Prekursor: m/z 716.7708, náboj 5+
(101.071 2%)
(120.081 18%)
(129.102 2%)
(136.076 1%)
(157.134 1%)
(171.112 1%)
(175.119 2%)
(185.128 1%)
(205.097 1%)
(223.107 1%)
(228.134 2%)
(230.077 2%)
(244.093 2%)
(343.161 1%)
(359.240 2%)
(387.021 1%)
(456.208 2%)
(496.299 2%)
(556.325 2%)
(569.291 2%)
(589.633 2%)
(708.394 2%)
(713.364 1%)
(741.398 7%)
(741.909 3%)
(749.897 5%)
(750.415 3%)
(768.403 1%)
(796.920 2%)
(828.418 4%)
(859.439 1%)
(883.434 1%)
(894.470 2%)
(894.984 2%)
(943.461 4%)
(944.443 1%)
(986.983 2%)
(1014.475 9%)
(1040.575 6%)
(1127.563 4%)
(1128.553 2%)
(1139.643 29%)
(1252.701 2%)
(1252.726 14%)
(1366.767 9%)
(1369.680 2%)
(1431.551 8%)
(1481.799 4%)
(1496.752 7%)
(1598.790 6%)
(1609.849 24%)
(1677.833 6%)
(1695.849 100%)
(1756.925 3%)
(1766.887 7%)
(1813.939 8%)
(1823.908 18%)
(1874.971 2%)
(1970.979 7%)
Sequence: LAKEREELAVINDQFGAPTGAELLADC[Carbamidomethyl]TAHAIR, 99%
Monoisotopic mass: 3578.8151 Da; Precursor mass error: +0.7 ppm; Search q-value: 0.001; Protein match: dTDP-4-dehydrorhamnose reductase (rfbD, P37760); Position in protein: 169-201; Organism: Escherichia coli; Residues the ladder does not order: L1-A2, K3-A9, T19-A21, E22-L23, A25-D26, C27-A29, A31-I32
Fragment ions: 101.071 is imm Q; 120.081 is imm F; 157.134 is a2; 171.112 is int AV; 175.119 is y1; 185.128 is b2; 205.097 is int FG; 228.134 is int IN; 230.077 is int ND; 244.093 is int DQ; 343.161 is int IND; 359.240 is y3; 456.208 is int PTGAE; 496.299 is y4; 569.291 is int PTGAEL; 589.633 is y17^3; 713.364 is p-NH3^5; 741.398 is b13^2; 796.920 is b14-NH3^2; 828.418 is y7; 1014.475 is y9; 1040.575 is b9; 1127.563 is y10; 1139.643 is b10; 1252.726 is b11; 1366.767 is b12; 1369.680 is y12; 1481.799 is b13; 1598.790 is y15; 1609.849 is b14; 1677.833 is y16-H2O; 1695.849 is y16; 1756.925 is b15; 1766.887 is y17; 1813.939 is b16; 1823.908 is y18; 1970.979 is y19

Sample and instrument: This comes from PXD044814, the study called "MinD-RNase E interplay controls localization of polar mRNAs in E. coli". The sample analysed here came from Escherichia coli. Sample details: strain: chi1488 (minicell-producing); material: minicells (cell poles); extract: anti-GFP pull-down of MS2-GFP-bound RNA, on-bead tryptic digest. Proteins were digested with trypsin. The measurements were made on Q Exactive Plus. Where isotope peaks gave a fragment's charge, it was converted to its singly charged m/z.